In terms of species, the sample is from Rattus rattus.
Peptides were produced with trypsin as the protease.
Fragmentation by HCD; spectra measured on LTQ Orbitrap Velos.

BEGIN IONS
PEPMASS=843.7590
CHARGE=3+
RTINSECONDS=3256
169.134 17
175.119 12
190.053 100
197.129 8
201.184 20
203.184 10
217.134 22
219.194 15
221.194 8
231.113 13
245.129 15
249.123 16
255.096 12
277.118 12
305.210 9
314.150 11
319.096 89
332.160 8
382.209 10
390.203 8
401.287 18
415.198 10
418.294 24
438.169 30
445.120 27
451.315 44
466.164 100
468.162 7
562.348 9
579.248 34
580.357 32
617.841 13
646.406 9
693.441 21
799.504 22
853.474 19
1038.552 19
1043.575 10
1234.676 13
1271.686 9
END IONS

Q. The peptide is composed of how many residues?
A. Its length is 19 residues.

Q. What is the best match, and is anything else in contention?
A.
* [Acetyl]-M[Oxidation]EFLLGNPFSTPVGQC[Carbamidomethyl]LEK[iTRAQ8plex] (confident, 99%)

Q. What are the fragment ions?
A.
mz,ion
451.315,y1
580.357,y2
693.441,y3
853.474,y4
1038.552,y6
1234.676,y8
617.841,y8++
190.053,b1
319.096,b2
466.164,b3
579.248,b4
562.348,y2-H2O
255.096,b2-CH4SO
438.169,a3
169.134,internal-PV-CO
197.129,internal-PV
217.134,internal-PF-CO
245.129,internal-PF
249.123,internal-EF-CO
277.118,internal-EF
314.150,internal-PFS-H2O
332.160,internal-PFS
382.209,internal-LGNP
390.203,internal-EFL
305.210,intact tag

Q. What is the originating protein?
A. Target of myb1 like 2 membrane trafficking protein (Tom1l2, A0A8I5ZP70, Rattus norvegicus), residues 1 to 19.

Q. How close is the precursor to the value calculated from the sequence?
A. The error is -1.8 ppm relative to the theoretical m/z of 843.7605.

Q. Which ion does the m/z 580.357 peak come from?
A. The signal at m/z 580.357 is annotated y2: the last 2 residues (EK), charge 1+.